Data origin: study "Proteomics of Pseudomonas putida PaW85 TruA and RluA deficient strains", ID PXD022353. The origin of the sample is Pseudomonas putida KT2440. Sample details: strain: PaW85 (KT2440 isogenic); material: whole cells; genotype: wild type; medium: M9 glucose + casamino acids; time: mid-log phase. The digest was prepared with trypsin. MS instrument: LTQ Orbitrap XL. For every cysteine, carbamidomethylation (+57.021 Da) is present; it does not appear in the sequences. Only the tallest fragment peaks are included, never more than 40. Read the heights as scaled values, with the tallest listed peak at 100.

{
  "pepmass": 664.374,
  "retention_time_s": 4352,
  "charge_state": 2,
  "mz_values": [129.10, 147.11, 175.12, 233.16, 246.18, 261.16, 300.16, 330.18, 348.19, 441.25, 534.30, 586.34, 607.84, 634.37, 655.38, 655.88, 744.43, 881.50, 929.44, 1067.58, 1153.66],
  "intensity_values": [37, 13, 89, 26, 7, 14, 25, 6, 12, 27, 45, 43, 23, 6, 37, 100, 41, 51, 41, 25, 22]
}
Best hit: IFSVHGVRGEVK 0.90
Chemical formula: C60H98N18O16; Monoisotopic mass: 1326.7408 Da; Bonds covered: 7 of 11; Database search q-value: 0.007; Source protein: Ribosome maturation factor RimM (rimM, Q88MV5); Neutral mass: 1326.733 Da; Residues whose order the peaks leave open: G6-E10
Annotated peaks:
129.10 y(1)-H2O
147.11 y(1)
233.16 a(2)
246.18 y(2)
261.16 b(2)
330.18 b(3)-H2O
348.19 b(3)
441.25 y(8)++
534.30 y(10)++
607.84 y(11)++
655.38 precursor-H2O++
655.88 precursor-NH3++
744.43 y(7)
881.50 y(8)
1067.58 y(10)